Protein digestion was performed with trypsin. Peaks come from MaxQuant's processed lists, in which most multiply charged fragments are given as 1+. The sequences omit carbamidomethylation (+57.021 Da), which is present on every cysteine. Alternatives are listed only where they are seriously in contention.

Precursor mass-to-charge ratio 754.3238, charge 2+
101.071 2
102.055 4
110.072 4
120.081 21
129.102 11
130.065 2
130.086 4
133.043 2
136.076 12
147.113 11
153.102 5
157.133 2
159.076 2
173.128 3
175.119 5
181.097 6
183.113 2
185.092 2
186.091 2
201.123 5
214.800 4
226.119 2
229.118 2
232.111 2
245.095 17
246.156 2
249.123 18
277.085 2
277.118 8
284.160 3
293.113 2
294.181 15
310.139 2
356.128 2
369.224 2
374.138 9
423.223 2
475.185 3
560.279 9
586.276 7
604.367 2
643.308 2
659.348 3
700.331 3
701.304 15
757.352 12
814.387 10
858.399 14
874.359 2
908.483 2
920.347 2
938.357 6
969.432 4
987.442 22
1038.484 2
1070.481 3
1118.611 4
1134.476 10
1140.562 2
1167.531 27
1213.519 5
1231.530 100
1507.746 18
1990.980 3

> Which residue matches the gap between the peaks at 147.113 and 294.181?
Observed difference: 147.068. Matching residue: phenylalanine (F). Residue mass: 147.068.

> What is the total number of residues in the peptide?
13 residues.

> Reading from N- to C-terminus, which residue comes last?
K, lysine.

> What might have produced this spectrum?
1. FEPM[Oxidation]ETGGGYEFK | secure, 99%

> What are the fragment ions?
y11 = 1231.53; y11-CH4SO = 1167.53; y9 = 987.44; imm. F = 120.08; a2 = 249.12; int(PM[Oxidation]) = 245.10; y2 = 294.18; y8 = 858.40; y7 = 757.35; imm. Y = 136.08; y1-H2O = 129.10; y1 = 147.11; y10 = 1134.48; int(EPM[Oxidation]) = 374.14; b2 = 277.12; y11-H2O = 1213.52; y1-NH3 = 130.09; y9-H2O = 969.43; imm. E = 102.06; y10-CH4SO = 1070.48; int(PM[Oxidation]ET) = 475.19; y6 = 700.33; int(YE) = 293.11; y3 = 423.22; int(M[Oxidation]E) = 277.09; y5 = 643.31; int(TG) = 159.08; int(EPM[Oxidation]-H2O) = 356.13

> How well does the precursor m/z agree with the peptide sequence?
Since the calculated m/z is 754.3241, the error works out to -0.4 ppm.